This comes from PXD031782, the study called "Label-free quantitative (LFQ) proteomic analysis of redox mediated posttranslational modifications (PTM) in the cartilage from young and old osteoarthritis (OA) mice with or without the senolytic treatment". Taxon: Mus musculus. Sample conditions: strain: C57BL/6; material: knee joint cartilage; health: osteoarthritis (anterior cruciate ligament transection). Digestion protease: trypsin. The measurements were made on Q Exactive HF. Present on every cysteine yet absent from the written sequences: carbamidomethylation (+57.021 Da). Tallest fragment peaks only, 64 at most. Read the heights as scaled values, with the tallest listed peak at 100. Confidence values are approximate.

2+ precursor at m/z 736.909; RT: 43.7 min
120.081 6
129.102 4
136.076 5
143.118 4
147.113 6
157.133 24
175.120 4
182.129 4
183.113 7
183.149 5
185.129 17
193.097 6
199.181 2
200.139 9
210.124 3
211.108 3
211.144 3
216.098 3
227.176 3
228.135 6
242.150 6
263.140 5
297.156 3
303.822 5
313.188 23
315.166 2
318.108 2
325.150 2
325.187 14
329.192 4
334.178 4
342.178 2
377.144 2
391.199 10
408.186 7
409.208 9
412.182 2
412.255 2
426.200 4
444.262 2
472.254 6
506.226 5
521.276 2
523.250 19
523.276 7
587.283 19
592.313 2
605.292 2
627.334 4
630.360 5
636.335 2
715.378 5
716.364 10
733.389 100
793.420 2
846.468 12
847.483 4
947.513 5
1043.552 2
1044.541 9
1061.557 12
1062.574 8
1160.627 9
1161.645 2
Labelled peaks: y1 +K at 147.113, y3 +FD at 409.208, y4 +N at 523.250, y5 +L at 636.335, y6 +P at 733.389, y7 +L at 846.468, y8 +T at 947.513, y9 +N at 1061.557, y10 +V at 1160.627, b2 +AL at 185.129, b3 +Q at 313.188, b4 +V at 412.255, y1-18 at 129.102, y3-18 at 391.199, y4-17 at 506.226, y6-18 at 715.378, y6-17 at 716.364, y9-18 at 1043.552, y9-17 at 1044.541, a2 at 157.133, int(LP-28) at 183.149, int(QV-28) at 200.139, int(LP) at 211.144, int(NT) at 216.098, int(QV) at 228.135, int(LQ) at 242.150, int(VNT-18) at 297.156, int(VNT) at 315.166, int(PLN) at 325.187, int(QVN) at 342.178, int(NFD) at 377.144, int(PLNF) at 472.254, int(PLNFD) at 587.283, imm. F at 120.081
Interpretation: ALQVNTLPLNFDK
Conf.: high, 99%
Modifications: none
Formula: C67H109N17O20
Calculated monoisotopic mass: 1471.8035 Da
Backbone bonds with an ion: 10 of 12
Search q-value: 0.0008
Neutral mass: 1471.803 Da
Order taken from the database: A1-L2, F11-D12